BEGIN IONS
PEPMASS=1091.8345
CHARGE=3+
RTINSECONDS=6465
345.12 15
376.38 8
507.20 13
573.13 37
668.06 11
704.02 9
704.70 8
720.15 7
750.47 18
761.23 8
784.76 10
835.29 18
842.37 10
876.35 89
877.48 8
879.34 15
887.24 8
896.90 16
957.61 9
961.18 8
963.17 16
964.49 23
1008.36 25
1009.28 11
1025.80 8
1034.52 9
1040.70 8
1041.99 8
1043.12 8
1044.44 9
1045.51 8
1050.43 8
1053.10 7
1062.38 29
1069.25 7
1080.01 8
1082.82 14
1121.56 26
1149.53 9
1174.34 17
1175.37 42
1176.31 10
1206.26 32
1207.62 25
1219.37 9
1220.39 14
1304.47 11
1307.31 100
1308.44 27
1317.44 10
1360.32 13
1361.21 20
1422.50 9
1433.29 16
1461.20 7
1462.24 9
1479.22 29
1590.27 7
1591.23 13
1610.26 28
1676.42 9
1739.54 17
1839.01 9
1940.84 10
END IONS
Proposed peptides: {"(tmt)-AVNVSEESEWTENSFQGGQEDGGDDK(tmt) isolated at M+1": "toss-up", "(tmt)-AVNVSEESEWTEN(deam)SFQGGQEDGGDDK(tmt)": "long shot"}
Protein: Protein phosphatase 1E (Ppm1e, Q80TL0); Residues: 491-516
Peaks accounted for, taking the likeliest candidate:
| m/z | ion |
|---|---|
| 376.38 | y1 |
| 720.15 | y5 |
| 835.29 | y6 |
| 964.49 | y7 |
| 1149.53 | y9 |
| 1206.26 | y10 |
| 784.76 | y13++ |
| 842.37 | y14++ |
| 1050.43 | y17++ |
| 1174.34 | b9 |
| 1360.32 | b10 |
| 1062.38 | b17++ |
| 1219.37 | b20++ |
| 1317.44 | y11-NH3 |
| 1040.70 | y17-H2O++ |
| 887.24 | b14-H2O++ |

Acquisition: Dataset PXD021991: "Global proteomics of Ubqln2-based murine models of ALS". The study covers Homo sapiens and Mus musculus. Conditions of this sample: material: hippocampus; tmt channels: Ubqln2 knockout and wild type littermates mixed; method: TMT10-plex SPS-MS3, Orbitrap Fusion; fraction: 4. Digestion enzyme: trypsin. Peptide fragmentation: CID. Fragments were measured at unit resolution, so match them within 0.5 m/z.